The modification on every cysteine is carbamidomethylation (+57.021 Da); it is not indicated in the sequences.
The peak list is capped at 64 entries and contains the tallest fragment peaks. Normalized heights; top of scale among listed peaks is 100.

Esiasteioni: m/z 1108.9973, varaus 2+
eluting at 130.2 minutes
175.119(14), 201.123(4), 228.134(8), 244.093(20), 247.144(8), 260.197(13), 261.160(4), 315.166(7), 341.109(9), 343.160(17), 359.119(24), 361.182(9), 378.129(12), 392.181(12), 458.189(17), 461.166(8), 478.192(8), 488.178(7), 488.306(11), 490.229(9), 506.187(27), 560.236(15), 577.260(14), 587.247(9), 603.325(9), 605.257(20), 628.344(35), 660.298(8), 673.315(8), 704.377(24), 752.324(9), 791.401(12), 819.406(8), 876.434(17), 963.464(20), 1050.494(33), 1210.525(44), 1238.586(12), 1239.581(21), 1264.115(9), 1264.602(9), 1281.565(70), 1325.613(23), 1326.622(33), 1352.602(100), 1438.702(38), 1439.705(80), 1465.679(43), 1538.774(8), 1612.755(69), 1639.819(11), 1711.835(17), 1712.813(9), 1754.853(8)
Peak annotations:
260.197 → y2
488.306 → y4
603.325 → y5
704.377 → y6
819.406 → y7
876.434 → y8
963.464 → y9
1050.494 → y10
1210.525 → y11
1281.565 → y12
1352.602 → y13
1465.679 → y14
1612.755 → y15
1711.835 → y16
378.129 → b3
506.187 → b5
605.257 → b6
752.324 → b7
488.178 → b5-H2O
587.247 → b6-H2O
478.192 → a5
577.260 → a6
228.134 → internal-GAV
244.093 → internal-DGA
247.144 → internal-VF
261.160 → internal-FL
343.160 → internal-DGAV
359.119 → internal-DDGA
Shortlist:
* FDDGAVFLAACSSGDTDEVLK (confidence 90%)
Precursor error: -6.4 ppm
Matched intensity: 61%
Cleavages seen: 15 of 20
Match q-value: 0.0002
Organism: Homo sapiens
Order not shown by the fragments: F1-D3, G4-A5, E18-V19, L20-K21

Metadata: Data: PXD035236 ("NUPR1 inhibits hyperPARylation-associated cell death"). This one is from Homo sapiens. Recorded for this sample: strain: MiaPaCa-2; material: cell lysate immunoprecipitate; genotype: Flag-NUPR1 overexpression; treatment: control (complete DMEM); time: 24 h; extract: anti-Flag immunoprecipitation. The peptides come from proteins digested with trypsin. Measured on Q Exactive Plus (HCD).